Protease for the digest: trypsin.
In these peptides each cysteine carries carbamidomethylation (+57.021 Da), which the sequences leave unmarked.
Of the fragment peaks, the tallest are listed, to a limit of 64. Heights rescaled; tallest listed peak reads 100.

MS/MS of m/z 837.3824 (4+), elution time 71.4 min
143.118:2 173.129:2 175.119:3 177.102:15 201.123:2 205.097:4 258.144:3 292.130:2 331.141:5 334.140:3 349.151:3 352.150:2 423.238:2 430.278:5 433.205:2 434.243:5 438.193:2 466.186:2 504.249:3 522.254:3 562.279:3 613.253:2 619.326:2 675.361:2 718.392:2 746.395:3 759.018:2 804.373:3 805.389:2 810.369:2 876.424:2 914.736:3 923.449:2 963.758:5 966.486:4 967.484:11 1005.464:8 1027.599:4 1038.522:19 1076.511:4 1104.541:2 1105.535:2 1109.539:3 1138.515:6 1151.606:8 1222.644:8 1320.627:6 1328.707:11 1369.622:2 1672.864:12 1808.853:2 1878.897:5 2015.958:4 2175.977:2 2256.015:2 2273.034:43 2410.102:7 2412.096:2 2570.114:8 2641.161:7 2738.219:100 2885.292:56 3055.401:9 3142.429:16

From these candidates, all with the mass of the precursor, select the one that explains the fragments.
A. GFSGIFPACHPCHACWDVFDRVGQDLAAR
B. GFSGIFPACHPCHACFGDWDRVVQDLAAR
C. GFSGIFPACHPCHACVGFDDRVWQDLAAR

B
Looking at matched b and y ions, we get 17 for A, 19 for B and 17 for C.

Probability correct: 99%
Assignments:
  175.119 y1
  177.102 a2
  205.097 b2
  258.144 internal SGI
  292.130 b3
  331.141 b4-H2O
  349.151 b4
  430.278 y4
  466.186 internal PACH
  1027.599 y9
  1328.707 y11
  1369.622 y23(2+)
  1878.897 y16
  2015.958 y17
  2175.977 y18
  2256.015 y19-NH3
  2273.034 y19
  2410.102 y20
  2570.114 y21
  2641.161 y22
  2738.219 y23
  2885.292 y24
  3055.401 y26
  3142.429 y27
Further peaks fit a co-eluting peptide: SYTVAIAGYALAQMGR (2+, m/z 836.43): b3 352.150, b5 522.254, y5 562.279, y6 675.361, y7 746.395, y9 966.486